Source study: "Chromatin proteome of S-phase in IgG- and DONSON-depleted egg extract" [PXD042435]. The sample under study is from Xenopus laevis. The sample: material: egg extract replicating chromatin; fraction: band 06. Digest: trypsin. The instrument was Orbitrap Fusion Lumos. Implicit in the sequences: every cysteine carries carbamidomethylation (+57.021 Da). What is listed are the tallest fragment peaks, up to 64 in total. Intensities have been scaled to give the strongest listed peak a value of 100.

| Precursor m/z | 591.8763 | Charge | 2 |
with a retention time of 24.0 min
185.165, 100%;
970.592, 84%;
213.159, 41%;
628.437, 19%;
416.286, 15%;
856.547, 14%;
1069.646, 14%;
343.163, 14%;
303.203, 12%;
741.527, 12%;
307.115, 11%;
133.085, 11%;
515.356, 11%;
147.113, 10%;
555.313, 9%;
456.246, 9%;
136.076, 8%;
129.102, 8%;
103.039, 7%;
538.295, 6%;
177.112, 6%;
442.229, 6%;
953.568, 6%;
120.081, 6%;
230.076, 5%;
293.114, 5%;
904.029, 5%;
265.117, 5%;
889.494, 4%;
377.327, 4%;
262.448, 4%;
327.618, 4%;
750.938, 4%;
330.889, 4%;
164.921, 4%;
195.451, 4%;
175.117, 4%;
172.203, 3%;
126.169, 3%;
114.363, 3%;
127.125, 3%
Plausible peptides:
- IVNDLLVIGVK (confidence 0.99)
Mods: none
Elemental formula: C55H99N13O15
Monoisotopic mass: 1181.7384 Da
Precursor error: -0.3 ppm
Explained intensity: 74%
Neutral mass: 1181.738 Da
Order not fixed by the main ion series: I1-V2, G9-V10
Explained peaks:
ion	m/z
y1	147.113
y3	303.203
y4	416.286
y5	515.356
y6	628.437
y7	741.527
y8	856.547
y9	970.592
b2	213.159
b4	442.229
b5	555.313
y1-H2O	129.102
y9-NH3	953.568
a2	185.165
int(ND)	230.076
int(NDL)	343.163
int(NDLL)	456.246